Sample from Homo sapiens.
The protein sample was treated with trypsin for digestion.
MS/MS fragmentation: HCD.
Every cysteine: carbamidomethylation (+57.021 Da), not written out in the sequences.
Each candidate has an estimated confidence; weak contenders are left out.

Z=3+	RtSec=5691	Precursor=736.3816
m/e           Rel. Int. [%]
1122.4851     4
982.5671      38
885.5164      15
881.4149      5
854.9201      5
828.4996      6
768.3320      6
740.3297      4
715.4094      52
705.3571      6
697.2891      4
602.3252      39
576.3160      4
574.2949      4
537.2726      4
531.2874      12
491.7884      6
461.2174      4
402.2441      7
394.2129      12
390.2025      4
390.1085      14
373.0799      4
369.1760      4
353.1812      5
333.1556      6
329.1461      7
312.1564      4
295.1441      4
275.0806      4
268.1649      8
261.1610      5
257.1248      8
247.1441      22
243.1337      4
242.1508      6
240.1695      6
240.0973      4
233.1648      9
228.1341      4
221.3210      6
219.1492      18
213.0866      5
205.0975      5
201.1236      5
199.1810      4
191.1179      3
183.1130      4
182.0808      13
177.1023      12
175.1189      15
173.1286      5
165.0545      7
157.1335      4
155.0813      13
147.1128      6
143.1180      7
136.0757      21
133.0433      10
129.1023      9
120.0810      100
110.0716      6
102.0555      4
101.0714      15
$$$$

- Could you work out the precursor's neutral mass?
  Using (m/z − 1.00728) × 3, the mass is 2206.123 Da.

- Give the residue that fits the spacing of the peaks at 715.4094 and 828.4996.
  It works out to 113.0902, which fits leucine or isoleucine (L/I) (residue mass 113.0841).

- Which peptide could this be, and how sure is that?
  VFFIESICNDPGIIAENIR
Est. probability: 90%
Competing matches: none found

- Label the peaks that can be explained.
  175.1189 → y1
402.2441 → y3
531.2874 → y4
602.3252 → y5
715.4094 → y6
828.4996 → y7
885.5164 → y8
982.5671 → y9
491.7884 → y9++
247.1441 → b2
394.2129 → b3
705.3571 → b6-H2O
219.1492 → a2
155.0813 → int(PG)
173.1286 → int(SI-CO)
183.1130 → int(SI-H2O)
201.1236 → int(SI)
213.0866 → int(DP)
228.1341 → int(NI)
233.1648 → int(FI-CO)
243.1337 → int(IE)
261.1610 → int(FI)
268.1649 → int(PGI)
275.0806 → int(CN)
295.1441 → int(FF)
390.1085 → int(CND)
390.2025 → int(FIE)
537.2726 → int(FFIE)
102.0555 → imm E
120.0810 → imm F
133.0433 → imm C(cam)

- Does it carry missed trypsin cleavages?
  No missed cleavages.

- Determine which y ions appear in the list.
  y1, y3, y4, y5, y6, y7, y8 and y9.

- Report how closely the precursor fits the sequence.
  Error +6.2 ppm vs. calculated m/z 736.3770.

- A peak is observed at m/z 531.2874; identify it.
  For m/z 531.2874, the assignment is y4: the last 4 residues (ENIR), charge 1+.